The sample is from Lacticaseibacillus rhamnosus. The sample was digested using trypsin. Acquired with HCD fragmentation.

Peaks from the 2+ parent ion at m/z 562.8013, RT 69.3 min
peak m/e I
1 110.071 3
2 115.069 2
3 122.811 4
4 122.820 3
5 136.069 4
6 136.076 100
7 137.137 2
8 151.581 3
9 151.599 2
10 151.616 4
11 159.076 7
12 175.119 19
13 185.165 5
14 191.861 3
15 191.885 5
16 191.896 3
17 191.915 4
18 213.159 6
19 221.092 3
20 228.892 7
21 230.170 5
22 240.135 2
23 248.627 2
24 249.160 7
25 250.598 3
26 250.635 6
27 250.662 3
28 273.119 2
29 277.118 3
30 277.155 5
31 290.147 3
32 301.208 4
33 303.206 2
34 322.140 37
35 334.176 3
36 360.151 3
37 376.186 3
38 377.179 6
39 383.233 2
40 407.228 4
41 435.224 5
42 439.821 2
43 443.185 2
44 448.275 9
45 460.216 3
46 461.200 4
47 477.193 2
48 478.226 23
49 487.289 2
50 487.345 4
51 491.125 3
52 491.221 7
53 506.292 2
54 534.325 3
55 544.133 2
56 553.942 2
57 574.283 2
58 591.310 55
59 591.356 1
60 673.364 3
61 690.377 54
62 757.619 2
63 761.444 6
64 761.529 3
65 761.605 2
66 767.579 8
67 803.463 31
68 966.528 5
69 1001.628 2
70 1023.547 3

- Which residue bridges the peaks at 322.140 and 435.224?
  Taking the difference yields 113.084, in agreement with leucine or isoleucine (L/I), residue mass 113.084.

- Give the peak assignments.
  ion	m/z
y1 +R	175.119
y2 +D	290.147
y3 +S	377.179
y4 +T	478.226
y5 +I	591.310
y6 +V	690.377
y7 +L	803.463
y8 +Y	966.528
y9 +G	1023.547
b2 +TG	159.076
b3 +Y	322.140
b4 +L	435.224
y2-NH3	273.119
y3-NH3	360.151
y4-H2O	460.216
y4-NH3	461.200
y5-NH3	574.283
a4	407.228
int LV-CO	185.165
int LV	213.159
int GY	221.092
int YL-CO	249.160
int YL	277.155
int GYL	334.176
imm(Y)	136.076

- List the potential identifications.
  TGYLVITSDR [very high]

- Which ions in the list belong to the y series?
  y1, y2, y3, y4, y5, y6, y7, y8 and y9.

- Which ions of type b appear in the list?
  b2, b3 and b4.

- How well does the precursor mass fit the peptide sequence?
  By calculation the m/z is 562.8009, which means an error of +0.6 ppm.

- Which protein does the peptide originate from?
  ATP synthase gamma chain (atpG, A0AAX0K471), residues 95 to 104.